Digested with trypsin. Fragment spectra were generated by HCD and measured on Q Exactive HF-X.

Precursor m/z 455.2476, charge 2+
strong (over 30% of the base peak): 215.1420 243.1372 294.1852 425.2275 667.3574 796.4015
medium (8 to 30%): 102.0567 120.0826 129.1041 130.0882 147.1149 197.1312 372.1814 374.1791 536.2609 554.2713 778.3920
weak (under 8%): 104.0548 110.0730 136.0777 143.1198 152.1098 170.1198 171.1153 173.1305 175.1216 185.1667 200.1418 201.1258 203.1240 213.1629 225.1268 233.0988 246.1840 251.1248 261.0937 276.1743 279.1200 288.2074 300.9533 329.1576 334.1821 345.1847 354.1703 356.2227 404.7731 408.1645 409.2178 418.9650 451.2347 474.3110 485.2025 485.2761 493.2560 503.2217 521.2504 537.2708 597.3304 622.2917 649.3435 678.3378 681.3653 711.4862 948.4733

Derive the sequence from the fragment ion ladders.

Since the precursor at m/z 455.2476 has charge 2+, its neutral mass is 908.481 Da.

Series: y; read from: C-terminus; start: water plus a proton (19.018):
y1 147.1149: +128.0971 = K
y2 294.1852: +147.0703 = F
y3 425.2275: +131.0423 = M
y4 554.2713: +129.0438 = E
y5 667.3574: +113.0861 = L/I
y6 796.4015: +129.0441 = E
Mass difference, last y ion to MH+: 113.09 = L/I

b ladder as read from the N-terminus, with a proton (1.007) as the base:
b2 243.1372: +242.1299 = a gap that could be E + L/I, or K + N
b3 356.2227: +113.0855 = L/I

It matches LEIEMFK, which is 908.468 Da by calculation. Telling L from I takes more than these masses.

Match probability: 0.99
Peak annotations: a2 at 215.1420 | y5 at 667.3574 | b2 at 243.1372 | y6 at 796.4015 | y2 at 294.1852 | y3 at 425.2275 | y4 at 554.2713 | y1 at 147.1149 | internal IEM at 374.1791 | y1-H2O at 129.1041 | y6-H2O at 778.3920 | immonium F at 120.0826 | internal EIE at 372.1814 | immonium E at 102.0567 | y4-H2O at 536.2609 | y1-NH3 at 130.0882 | internal EIE-H2O at 354.1703 | internal EM at 261.0937 | y2-H2O at 276.1743 | internal MF-CO at 251.1248 | internal EIEM at 503.2217 | immonium M at 104.0548 | internal IEMF at 521.2504 | internal MF at 279.1200 | b2-H2O at 225.1268 | internal EMF at 408.1645 | y5^2 at 334.1821 | b3 at 356.2227 | internal EM-CO at 233.0988 | y5-H2O at 649.3435